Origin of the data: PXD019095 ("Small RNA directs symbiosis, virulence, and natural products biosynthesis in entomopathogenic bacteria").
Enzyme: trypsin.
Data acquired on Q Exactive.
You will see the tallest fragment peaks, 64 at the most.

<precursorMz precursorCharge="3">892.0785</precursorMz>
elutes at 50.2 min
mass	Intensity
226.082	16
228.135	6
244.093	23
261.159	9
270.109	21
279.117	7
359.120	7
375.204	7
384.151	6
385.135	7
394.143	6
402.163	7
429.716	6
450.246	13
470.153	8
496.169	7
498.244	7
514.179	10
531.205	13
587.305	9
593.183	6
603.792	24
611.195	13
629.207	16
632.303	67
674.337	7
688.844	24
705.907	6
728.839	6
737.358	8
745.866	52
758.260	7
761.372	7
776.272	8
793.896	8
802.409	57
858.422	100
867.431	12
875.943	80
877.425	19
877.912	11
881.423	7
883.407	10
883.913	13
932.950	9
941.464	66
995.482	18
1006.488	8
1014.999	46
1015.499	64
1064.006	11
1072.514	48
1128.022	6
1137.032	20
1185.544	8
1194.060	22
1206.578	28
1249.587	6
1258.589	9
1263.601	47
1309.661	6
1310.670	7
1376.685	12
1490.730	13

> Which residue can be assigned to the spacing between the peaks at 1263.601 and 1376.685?
The two peaks differ by 113.084; this matches leucine or isoleucine (L/I), residue mass 113.084.

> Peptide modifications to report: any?
No.

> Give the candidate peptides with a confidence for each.
GTENEDFMFLNLGPNHPSSHGAFR 0.99

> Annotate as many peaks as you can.
226.082 is internal EN-H2O, 228.135 is internal LN, 244.093 is internal EN, 261.159 is internal FL, 270.109 is b3-H2O, 279.117 is internal FM, 359.120 is internal NED, 375.204 is internal FLN, 384.151 is b4-H2O, 385.135 is b4-NH3, 394.143 is internal DFM, 402.163 is b4, 429.716 is y8²⁺, 450.246 is y4, 498.244 is y9²⁺, 514.179 is b5-NH3, 531.205 is b5, 587.305 is y5, 603.792 is y11²⁺, 629.207 is b6-NH3, 632.303 is y12²⁺, 674.337 is y6, 688.844 is y13²⁺, 737.358 is y14-NH3²⁺, 745.866 is y14²⁺, 761.372 is y7, 776.272 is b7-NH3, 793.896 is y15-NH3²⁺, 802.409 is y15²⁺, 858.422 is y8, 867.431 is y16-NH3²⁺, 875.943 is y16²⁺, 932.950 is y17-NH3²⁺, 941.464 is y17²⁺, 995.482 is y9, 1006.488 is y18-NH3²⁺, 1014.999 is y18²⁺, 1015.499 is y18²⁺ iso1, 1064.006 is y19-NH3²⁺, 1072.514 is y19²⁺, 1128.022 is y20-H2O²⁺, 1137.032 is y20²⁺, 1185.544 is y21-NH3²⁺, 1194.060 is y21²⁺, 1206.578 is y11, 1263.601 is y12, 1376.685 is y13, 1490.730 is y14